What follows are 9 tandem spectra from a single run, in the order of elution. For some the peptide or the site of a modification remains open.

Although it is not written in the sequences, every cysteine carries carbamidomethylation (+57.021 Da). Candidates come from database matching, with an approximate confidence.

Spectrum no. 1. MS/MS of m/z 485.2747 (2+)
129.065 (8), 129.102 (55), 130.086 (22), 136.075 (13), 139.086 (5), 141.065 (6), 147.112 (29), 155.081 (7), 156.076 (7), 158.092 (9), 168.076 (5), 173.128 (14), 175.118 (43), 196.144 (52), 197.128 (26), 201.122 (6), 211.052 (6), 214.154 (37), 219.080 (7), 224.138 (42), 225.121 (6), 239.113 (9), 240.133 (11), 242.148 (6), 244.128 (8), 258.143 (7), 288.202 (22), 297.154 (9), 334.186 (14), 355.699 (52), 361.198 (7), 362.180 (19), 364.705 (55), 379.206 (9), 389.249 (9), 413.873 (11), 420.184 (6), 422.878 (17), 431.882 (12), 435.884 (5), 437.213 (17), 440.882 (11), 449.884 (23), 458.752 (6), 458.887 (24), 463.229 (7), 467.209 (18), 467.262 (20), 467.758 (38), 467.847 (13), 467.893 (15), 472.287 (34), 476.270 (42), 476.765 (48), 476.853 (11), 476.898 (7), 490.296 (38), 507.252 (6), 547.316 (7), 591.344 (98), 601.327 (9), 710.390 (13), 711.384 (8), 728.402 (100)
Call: QLHTTTLR
Reliability: confident
Also possible: n/a
Share of listed intensity explained: 54% | Bonds covered: 6 of 7 | Protein's organism: Mus musculus | Specificity: one end was not made by the enzyme | Residues whose order the peaks leave open: Q1-L2
Peak assignments:
  158.092 y1-NH3
  175.118 y1
  214.154 a2
  224.138 b2-H2O
  225.121 b2-NH3
  239.113 int. HT
  242.148 b2
  288.202 y2
  355.699 y6-H2O++
  361.198 b3-H2O
  362.180 b3-NH3
  364.705 y6++
  379.206 b3
  389.249 y3
  463.229 b4-NH3
  472.287 y4-H2O
  476.270 parent-H2O++
  476.765 parent-NH3++
  490.296 y4
  591.344 y5
  710.390 y6-H2O
  728.402 y6

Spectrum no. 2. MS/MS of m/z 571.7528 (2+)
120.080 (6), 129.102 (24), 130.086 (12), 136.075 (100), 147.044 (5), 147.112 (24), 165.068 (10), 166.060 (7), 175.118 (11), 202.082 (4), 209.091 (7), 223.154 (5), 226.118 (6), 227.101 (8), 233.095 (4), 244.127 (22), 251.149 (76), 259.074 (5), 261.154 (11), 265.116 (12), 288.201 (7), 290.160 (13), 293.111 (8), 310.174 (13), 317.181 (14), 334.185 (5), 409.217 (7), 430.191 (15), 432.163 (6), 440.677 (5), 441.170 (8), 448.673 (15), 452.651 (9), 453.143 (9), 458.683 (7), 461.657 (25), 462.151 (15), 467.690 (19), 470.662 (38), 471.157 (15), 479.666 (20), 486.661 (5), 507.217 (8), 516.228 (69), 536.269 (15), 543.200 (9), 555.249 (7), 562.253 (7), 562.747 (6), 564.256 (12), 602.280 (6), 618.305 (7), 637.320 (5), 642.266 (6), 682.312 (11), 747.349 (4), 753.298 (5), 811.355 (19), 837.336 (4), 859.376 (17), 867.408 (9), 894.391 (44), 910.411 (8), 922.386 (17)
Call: M[Oxidation]QTETPEYK
Reliability: probable
Also possible: n/a
Share of listed intensity explained: 23% | Bonds covered: 5 of 8 | Specificity: one end was not made by the enzyme | Residues whose order the peaks leave open: M1-Q2, T3-E4, P6-E7
Peak assignments:
  129.102 y1-H2O
  130.086 y1-NH3
  136.075 Imm-Y
  147.112 y1
  259.074 b2-NH3
  310.174 y2
  536.269 y4
  562.747 parent-H2O++
  637.320 y5
  867.408 y7

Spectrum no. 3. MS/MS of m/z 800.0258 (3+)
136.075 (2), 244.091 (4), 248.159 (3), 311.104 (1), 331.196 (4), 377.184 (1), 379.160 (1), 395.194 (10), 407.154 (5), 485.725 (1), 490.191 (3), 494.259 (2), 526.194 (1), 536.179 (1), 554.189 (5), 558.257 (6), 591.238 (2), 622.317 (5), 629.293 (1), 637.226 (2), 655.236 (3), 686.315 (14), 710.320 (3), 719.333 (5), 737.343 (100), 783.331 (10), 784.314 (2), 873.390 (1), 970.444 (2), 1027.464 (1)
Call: GESGNKGEP[Oxidation]GSVGAQGPP[Oxidation]GPSGEEGK
Reliability: unlikely
Also possible: n/a
Peak assignments:
  485.725 y10++
  873.390 y9
  970.444 y10
  1027.464 y11

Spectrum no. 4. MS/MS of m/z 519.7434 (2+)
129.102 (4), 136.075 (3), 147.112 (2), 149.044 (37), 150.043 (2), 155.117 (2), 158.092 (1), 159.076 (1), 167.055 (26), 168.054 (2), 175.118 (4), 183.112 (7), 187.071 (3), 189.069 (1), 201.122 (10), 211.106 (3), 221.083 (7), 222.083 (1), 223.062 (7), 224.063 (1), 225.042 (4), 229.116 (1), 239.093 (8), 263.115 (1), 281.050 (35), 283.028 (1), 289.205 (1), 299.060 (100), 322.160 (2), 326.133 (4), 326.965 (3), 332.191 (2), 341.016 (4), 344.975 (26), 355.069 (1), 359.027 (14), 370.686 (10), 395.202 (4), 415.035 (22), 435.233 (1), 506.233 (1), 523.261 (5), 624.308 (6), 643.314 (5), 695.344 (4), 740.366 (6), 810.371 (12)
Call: EVDATQGYR
Reliability: probable
Also possible: n/a
Share of listed intensity explained: 15% | Bonds covered: 6 of 8 | Protein's organism: Mus musculus | Specificity: one end was not made by the enzyme | Residues whose order the peaks leave open: E1-V2, G7-Y8
Peak assignments:
  136.075 Imm-Y
  158.092 y1-NH3
  175.118 y1
  201.122 a2
  211.106 b2-H2O
  229.116 b2
  326.133 b3-H2O
  395.202 y3
  506.233 y4-NH3
  523.261 y4
  624.308 y5
  695.344 y6
  810.371 y7

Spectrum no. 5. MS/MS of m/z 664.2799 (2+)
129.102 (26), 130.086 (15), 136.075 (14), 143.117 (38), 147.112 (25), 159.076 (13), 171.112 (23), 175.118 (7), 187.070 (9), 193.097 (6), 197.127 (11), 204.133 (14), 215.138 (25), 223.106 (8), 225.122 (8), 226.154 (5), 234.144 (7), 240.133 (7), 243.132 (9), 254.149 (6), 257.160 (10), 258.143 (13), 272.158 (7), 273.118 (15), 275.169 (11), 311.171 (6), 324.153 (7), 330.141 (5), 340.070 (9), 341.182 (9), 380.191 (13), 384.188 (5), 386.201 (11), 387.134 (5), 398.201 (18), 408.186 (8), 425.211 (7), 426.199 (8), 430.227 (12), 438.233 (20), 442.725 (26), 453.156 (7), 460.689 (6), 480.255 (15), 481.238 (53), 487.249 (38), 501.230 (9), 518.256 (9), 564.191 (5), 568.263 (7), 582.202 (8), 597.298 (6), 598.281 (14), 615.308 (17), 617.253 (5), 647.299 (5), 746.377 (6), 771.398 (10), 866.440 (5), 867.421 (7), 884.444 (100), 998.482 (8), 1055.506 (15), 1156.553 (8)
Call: ELEGEVENEQK with an aluminium ion in place of three protons (+23.958 Da); the site is not settled
Reliability: probable
Also possible: n/a
Peak assignments:
  129.102 y1-H2O
  130.086 y1-NH3
  147.112 y1
  215.138 a2
  225.122 b2-H2O
  243.132 b2
  257.160 y2-H2O
  258.143 y2-NH3
  275.169 y2
  324.153 y5++
  340.070 int. E[Cation:Al]GE
  386.201 y3-H2O
  453.156 b4
  501.230 y4-NH3
  518.256 y4
  564.191 b5-H2O
  582.202 b5
  647.299 y5
  746.377 y6

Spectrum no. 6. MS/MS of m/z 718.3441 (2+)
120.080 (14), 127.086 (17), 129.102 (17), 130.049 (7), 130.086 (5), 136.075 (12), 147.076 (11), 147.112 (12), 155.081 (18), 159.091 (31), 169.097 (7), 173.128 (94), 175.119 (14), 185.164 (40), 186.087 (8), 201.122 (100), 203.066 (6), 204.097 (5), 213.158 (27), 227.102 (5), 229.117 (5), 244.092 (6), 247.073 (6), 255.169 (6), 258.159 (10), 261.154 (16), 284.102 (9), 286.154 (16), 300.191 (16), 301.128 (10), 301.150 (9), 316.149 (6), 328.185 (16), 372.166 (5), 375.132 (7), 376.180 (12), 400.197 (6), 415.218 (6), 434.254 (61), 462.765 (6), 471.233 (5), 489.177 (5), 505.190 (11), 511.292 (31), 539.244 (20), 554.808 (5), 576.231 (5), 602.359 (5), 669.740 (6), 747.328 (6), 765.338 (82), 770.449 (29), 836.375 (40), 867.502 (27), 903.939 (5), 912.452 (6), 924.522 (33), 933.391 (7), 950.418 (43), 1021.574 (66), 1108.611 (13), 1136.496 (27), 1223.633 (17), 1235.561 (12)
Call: TVVWNAPEYDGGK
Reliability: confident
Also possible: n/a
Share of listed intensity explained: 53% | Bonds covered: 9 of 12 | Protein's organism: Mus musculus | Specificity: one end was not made by the enzyme | Residues whose order the peaks leave open: T1-V2, P7-E8
Peak assignments:
  129.102 y1-H2O
  130.086 y1-NH3
  136.075 Imm-Y
  147.112 y1
  159.091 Imm-W
  169.097 int. AP
  173.128 a2
  186.087 int. NA
  201.122 b2
  227.102 int. PE
  258.159 int. VW-CO
  261.154 y3
  286.154 int. VW
  300.191 b3
  301.128 int. WN
  372.166 int. WNA
  376.180 y4
  400.197 int. VWN
  471.233 int. VWNA
  505.190 int. PEYD
  539.244 y5
  747.328 y7-H2O
  765.338 y7
  836.375 y8
  933.391 y9-NH3
  950.418 y9
  1136.496 y10
  1235.561 y11

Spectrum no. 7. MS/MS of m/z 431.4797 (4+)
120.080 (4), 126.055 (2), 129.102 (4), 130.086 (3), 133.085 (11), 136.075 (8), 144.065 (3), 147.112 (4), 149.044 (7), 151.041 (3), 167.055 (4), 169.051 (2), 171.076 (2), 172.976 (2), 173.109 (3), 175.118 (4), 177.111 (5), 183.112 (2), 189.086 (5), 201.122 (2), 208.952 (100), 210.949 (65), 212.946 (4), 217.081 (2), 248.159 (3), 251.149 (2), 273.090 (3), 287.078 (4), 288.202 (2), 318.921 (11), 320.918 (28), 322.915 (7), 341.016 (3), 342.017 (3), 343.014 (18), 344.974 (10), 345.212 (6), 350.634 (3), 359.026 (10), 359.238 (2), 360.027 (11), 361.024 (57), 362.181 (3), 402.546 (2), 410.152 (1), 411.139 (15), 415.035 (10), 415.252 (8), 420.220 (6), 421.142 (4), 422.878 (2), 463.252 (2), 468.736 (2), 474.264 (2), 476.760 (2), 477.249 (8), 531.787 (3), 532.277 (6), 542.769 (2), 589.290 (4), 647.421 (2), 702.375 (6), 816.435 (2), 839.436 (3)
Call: GQLKDTQLHLDDALR
Reliability: probable
Also possible: n/a
Share of listed intensity explained: 8% | Bonds covered: 8 of 14 | Protein's organism: Mus musculus | Specificity: one end was not made by the enzyme | Residues whose order the peaks leave open: G1-Q7
Peak assignments:
  175.118 y1
  288.202 y2
  359.238 y3
  420.220 y7++
  474.264 y4
  476.760 y8++
  531.787 y9-H2O++
  532.277 y9-NH3++
  589.290 y5
  702.375 y6
  839.436 y7

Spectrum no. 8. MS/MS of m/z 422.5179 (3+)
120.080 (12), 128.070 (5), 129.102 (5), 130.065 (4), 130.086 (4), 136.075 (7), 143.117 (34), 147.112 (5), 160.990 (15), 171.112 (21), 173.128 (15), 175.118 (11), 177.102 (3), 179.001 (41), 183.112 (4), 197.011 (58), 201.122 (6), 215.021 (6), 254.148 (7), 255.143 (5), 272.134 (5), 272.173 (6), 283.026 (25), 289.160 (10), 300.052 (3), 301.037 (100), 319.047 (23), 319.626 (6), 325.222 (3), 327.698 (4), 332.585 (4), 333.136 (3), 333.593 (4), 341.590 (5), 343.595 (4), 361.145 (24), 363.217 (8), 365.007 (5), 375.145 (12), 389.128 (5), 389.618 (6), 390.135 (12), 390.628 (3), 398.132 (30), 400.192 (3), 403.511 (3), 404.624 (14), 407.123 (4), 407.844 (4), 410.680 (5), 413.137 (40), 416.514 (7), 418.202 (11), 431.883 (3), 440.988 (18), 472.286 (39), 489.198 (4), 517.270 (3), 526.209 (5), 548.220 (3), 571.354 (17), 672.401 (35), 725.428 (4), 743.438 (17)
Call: GLYTFEVENR and a calcium ion in place of two protons (+37.947 Da), position not fixed by the fragments
Reliability: possible
Also possible: n/a
Peak assignments:
  120.080 Imm-F
  136.075 Imm-Y
  143.117 a2
  171.112 b2
  175.118 y1
  272.134 y2-NH3
  289.160 y2
  400.192 y3-H2O
  403.511 y9+++
  416.514 parent-H2O+++
  418.202 y3
  517.270 y4
  548.220 y8++

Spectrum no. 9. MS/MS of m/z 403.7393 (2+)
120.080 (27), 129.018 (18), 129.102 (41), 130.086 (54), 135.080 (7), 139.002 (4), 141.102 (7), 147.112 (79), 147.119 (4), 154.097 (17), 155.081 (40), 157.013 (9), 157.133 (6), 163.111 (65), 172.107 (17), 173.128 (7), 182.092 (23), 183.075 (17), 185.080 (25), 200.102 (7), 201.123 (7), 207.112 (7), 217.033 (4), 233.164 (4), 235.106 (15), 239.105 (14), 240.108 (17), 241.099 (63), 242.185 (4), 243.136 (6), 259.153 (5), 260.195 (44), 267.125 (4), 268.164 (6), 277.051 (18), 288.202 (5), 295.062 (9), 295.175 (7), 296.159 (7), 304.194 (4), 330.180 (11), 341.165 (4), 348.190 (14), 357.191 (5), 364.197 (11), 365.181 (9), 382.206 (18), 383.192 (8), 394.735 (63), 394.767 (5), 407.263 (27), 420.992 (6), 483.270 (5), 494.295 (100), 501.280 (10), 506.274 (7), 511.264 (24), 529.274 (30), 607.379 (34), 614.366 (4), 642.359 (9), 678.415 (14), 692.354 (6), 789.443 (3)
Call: QALSFLK
Reliability: confident
Also possible: n/a
Share of listed intensity explained: 60% | Bonds covered: 6 of 6 | Protein's organism: Mus musculus | Specificity: one end was not made by the enzyme | Residues whose order the peaks leave open: none
Peak assignments:
  120.080 Imm-F
  129.102 y1-H2O
  130.086 y1-NH3
  147.112 y1
  172.107 a2
  173.128 int. LS-CO
  182.092 b2-H2O
  183.075 b2-NH3
  200.102 b2
  201.123 int. LS
  207.112 int. SF-CO
  235.106 int. SF
  242.185 y2-H2O
  260.195 y2
  295.175 b3-H2O
  296.159 b3-NH3
  304.194 y5++
  330.180 int. LSF-H2O
  348.190 int. LSF
  382.206 b4-H2O
  383.192 b4-NH3
  394.735 parent-H2O++
  407.263 y3
  494.295 y4
  529.274 b5-H2O
  607.379 y5
  642.359 b6-H2O
  678.415 y6

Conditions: organism=Mus musculus. Digestion protease: trypsin. Instrument: Q Exactive HF (fragmentation by HCD).